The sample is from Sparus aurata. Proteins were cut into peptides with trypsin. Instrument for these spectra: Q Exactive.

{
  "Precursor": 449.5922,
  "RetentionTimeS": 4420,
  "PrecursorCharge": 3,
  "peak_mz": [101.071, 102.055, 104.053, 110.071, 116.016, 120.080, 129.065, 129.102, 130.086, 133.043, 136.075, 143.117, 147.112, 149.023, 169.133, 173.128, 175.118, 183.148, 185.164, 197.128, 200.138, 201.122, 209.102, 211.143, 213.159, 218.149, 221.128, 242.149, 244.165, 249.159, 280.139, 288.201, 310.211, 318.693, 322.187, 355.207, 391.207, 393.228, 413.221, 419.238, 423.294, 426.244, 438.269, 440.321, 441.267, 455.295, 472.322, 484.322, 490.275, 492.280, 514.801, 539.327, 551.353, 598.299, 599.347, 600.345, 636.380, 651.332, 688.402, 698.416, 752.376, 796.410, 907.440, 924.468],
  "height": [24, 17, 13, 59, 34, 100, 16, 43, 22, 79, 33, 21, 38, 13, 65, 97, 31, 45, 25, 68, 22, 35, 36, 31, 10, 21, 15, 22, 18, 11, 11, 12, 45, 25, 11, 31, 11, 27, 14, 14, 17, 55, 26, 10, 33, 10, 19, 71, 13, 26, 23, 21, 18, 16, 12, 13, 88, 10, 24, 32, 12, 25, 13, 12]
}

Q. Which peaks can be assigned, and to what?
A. 147.112 is y1; 218.149 is y2; 355.207 is y3; 426.244 is y4; 539.327 is y5; 636.380 is y6; 318.693 is y6^2; 796.410 is y7; 924.468 is y8; 211.143 is b2; 310.211 is b3; 423.294 is b4; 551.353 is b5; 129.102 is y1-H2O; 130.086 is y1-NH3; 200.138 is y2-H2O; 201.122 is y2-NH3; 907.440 is y8-NH3; 183.148 is a2; 280.139 is int. AHA; 322.187 is int. LAH; 419.238 is int. PLAH; 438.269 is int. PVIQ; 490.275 is int. PLAHA; 598.299 is int. PVIQC[Carbamidomethyl]; 101.071 is imm Q; 110.071 is imm H; 133.043 is imm C(cam)

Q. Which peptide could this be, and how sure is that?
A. LPVIQC[Carbamidomethyl]PLAHAK (prob. 0.99)

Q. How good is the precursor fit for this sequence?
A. Computed m/z 449.5920, giving +0.6 ppm error.